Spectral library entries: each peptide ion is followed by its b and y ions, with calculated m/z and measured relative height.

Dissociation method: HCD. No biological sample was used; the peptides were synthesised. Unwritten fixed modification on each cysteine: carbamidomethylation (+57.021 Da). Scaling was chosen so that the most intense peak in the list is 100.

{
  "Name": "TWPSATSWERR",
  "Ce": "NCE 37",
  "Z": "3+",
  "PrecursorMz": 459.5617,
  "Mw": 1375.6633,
  "mz": [166.114,175.119,288.134,331.220,367.191,417.714,453.233,496.749,545.275,731.336,733.374,992.491],
  "i": [3,59,17,17,3,3,14,44,100,3,6,5],
  "ion": ["y2++","y1","b2","y2","y5++","y6++","y7++","y8++","y9++","b7","y5","y8"]
}

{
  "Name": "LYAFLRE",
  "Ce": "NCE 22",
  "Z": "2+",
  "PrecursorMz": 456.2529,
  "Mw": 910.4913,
  "mz": [277.155,304.162,348.192,399.711,417.246,564.314,635.351,798.414],
  "i": [28,2,6,2,6,17,100,20],
  "ion": ["b2","y2","b3","y6++","y3","y4","y5","y6"]
}

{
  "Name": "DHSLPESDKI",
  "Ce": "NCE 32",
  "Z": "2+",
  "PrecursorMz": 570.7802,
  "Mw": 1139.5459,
  "mz": [132.102,253.093,260.197,340.125,375.224,453.209,462.256,505.233,513.267,550.262,591.298,679.305,688.351,766.337,801.435,881.364,888.467,1009.458],
  "i": [4,100,17,39,4,29,11,6,7,2,2,8,65,3,14,18,38,3],
  "ion": ["y1","b2","y2","b3","y3","b4","y4","b9++","y9++","b5","y5","b6","y6","b7","y7","b8","y8","b9"]
}

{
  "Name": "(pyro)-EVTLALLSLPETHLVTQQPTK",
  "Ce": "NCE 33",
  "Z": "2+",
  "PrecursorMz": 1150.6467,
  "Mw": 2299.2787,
  "mz": [147.113,248.160,312.155,345.213,425.239,473.272,496.277,601.330,609.361,689.870,702.378,722.445,746.412,789.928,801.446,809.477,846.470,903.012,914.531,1051.589,1152.637,1378.733,1491.817,1578.849,1691.933],
  "i": [2,1,6,16,49,2,100,2,35,7,8,6,2,2,4,2,1,1,3,2,2,25,4,7,3],
  "ion": ["y1","y2","b3","y3","b4","y4","b5","y5","b6","y12++","y6","b7","y13++","y14++","y7","b8","y15++","y16++","y8","y9","y10","y12","y13","y14","y15"]
}